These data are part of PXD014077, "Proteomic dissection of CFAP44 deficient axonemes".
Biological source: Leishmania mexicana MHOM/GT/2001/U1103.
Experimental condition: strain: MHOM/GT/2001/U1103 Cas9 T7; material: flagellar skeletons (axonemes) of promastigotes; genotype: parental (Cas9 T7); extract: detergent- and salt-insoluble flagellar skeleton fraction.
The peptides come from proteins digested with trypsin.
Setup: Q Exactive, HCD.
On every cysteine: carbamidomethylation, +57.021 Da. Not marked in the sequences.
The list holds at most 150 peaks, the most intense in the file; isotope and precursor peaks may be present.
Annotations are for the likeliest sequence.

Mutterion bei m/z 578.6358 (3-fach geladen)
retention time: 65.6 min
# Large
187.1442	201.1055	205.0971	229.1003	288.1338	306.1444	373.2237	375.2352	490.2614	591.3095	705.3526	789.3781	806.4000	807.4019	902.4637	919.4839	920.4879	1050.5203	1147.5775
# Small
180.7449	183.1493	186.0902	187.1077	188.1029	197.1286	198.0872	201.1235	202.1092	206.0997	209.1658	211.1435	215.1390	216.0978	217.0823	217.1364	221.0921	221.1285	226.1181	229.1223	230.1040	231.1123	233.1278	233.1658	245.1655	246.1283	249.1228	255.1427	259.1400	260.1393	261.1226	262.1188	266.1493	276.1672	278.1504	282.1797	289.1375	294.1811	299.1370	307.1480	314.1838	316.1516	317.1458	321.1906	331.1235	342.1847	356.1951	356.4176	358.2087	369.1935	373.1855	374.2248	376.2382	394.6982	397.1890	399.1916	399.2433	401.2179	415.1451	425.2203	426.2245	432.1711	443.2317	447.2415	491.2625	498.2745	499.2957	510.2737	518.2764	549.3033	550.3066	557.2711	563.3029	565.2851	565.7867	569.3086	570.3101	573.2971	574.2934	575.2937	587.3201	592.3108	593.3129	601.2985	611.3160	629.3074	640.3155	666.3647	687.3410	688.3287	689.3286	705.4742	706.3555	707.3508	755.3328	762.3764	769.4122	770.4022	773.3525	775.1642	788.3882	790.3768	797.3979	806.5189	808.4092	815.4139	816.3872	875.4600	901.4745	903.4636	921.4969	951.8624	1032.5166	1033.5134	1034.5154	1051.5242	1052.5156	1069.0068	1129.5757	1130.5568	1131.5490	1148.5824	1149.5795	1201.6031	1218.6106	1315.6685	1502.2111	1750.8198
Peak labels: int. LP-CO = 183.1493; int. TL-CO = 187.1442; int. TN-CO = 188.1029; int. TL-H2O = 197.1286; int. TN-H2O = 198.0872; int. PM-CO = 201.1055; int. VT = 201.1235; int. PM-CO M+1 = 202.1092; b2 = 205.0971; b2 M+1 = 206.0997; int. LP = 211.1435; int. TL = 215.1390; int. TN = 216.0978; int. TD = 217.0823; int. FT-CO = 221.1285; int. PM = 229.1003; int. PM M+1 = 230.1040; int. FT-H2O = 231.1123; int. FT = 249.1228; y2-NH3 = 259.1400; int. PAP = 266.1493; y2 = 276.1672; a3 = 278.1504; int. LPA = 282.1797; b3-H2O = 288.1338; b3-H2O M+1 = 289.1375; int. TNT-H2O = 299.1370; b3 = 306.1444; b3 M+1 = 307.1480; int. TDV = 316.1516; int. TNT = 317.1458; int. NTD = 331.1235; int. PML = 342.1847; y3-NH3 = 358.2087; y3 = 375.2352; y3 M+1 = 376.2382; y7-H2O²⁺ = 394.6982; int. PAPM = 397.1890; b4-H2O = 401.2179; int. TNTD = 432.1711; int. PMLT = 443.2317; y4 = 490.2614; y4 M+1 = 491.2625; b5-H2O = 498.2745; int. PAPML = 510.2737; int. PMLTN = 557.2711; y10-H2O²⁺ = 565.2851; y10-H2O²⁺ M+1 = 565.7867; b6-H2O = 569.3086; b6-H2O M+1 = 570.3101; y5-H2O = 573.2971; y10²⁺ = 574.2934; b6 = 587.3201; y5 = 591.3095; y5 M+1 = 592.3108; y5 M+2 = 593.3129; y11-NH3²⁺ = 601.2985; b7-H2O = 666.3647; y6-H2O = 687.3410; y6-NH3 = 688.3287; y6-NH3 M+1 = 689.3286; y6 = 705.3526; y6 M+1 = 706.3555; y7-H2O = 788.3882; y7-NH3 = 789.3781; y7-NH3 M+1 = 790.3768; b8-H2O = 797.3979; y7 = 806.4000; y7 M+1 = 807.4019; y7 M+2 = 808.4092; b8 = 815.4139; y8-H2O = 901.4745; y8-NH3 = 902.4637; y8-NH3 M+1 = 903.4636; y8 = 919.4839; y8 M+1 = 920.4879; y8 M+2 = 921.4969; y9-H2O = 1032.5166; y9-H2O M+1 = 1033.5134; y9-H2O M+2 = 1034.5154; y9 = 1050.5203; y9 M+1 = 1051.5242; y10-H2O = 1129.5757; y10-NH3 = 1130.5568; y10 = 1147.5775; y10 M+1 = 1148.5824; y10 M+2 = 1149.5795; y11 = 1218.6106; y12 = 1315.6685
Top hit: GFTLPAPMLTNTDVTR (prob. 99%)
Modified residues: none
Matched intensity: 88%
Bond coverage: 13 of 15
Precursor neutral mass: 1732.886 Da
Order taken from the database: G1-F2, T15-R16